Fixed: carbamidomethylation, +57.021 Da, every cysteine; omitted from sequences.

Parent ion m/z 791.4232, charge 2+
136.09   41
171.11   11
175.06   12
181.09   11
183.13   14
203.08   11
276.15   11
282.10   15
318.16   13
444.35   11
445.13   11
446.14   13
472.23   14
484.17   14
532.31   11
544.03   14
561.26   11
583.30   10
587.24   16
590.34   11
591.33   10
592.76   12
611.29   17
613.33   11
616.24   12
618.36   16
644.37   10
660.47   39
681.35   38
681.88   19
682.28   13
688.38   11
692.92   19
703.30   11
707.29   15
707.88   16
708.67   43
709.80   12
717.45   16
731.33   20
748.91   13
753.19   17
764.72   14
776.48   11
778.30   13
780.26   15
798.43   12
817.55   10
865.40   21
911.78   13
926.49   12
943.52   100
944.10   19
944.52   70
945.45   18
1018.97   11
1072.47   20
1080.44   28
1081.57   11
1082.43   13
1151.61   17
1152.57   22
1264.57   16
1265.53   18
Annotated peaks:
- y1, 175.06
- y4, 446.14
- y6, 616.24
- y7, 717.45
- y9, 943.52
- y9++, 472.23
- y10, 1080.44
- y11, 1151.61
- y12, 1264.57
- y13++, 681.35
- b3, 318.16
- b8, 865.40
- y9-NH3, 926.49
- b2-H2O, 203.08
- b5-H2O, 484.17
- a6, 611.29
- Y immonium, 136.09
- y10 isotope, 1081.57
Putative IDs:
  GYPIAHPETVASAIR (confidence 99%)
Modified residues: none | Monoisotopic mass: 1580.8311 Da | Precursor error: +0.5 ppm | Bond coverage: 9 of 14 | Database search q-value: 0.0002 | Protein match: Threonine synthase (Tery_0140, Q11A39) | Organism: Trichodesmium erythraeum | Observed mass: 1580.832 Da | Residues the ladder does not order: G1-Y2, P7-E8, V10-A11, S12-I14

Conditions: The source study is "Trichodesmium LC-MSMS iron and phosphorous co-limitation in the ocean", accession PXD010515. The sample was prepared from Trichodesmium erythraeum IMS101. The sample: strain: IMS101. The digestion used trypsin. Spectra from Orbitrap Fusion. Fragment masses are of low resolution, good to about 0.5 m/z.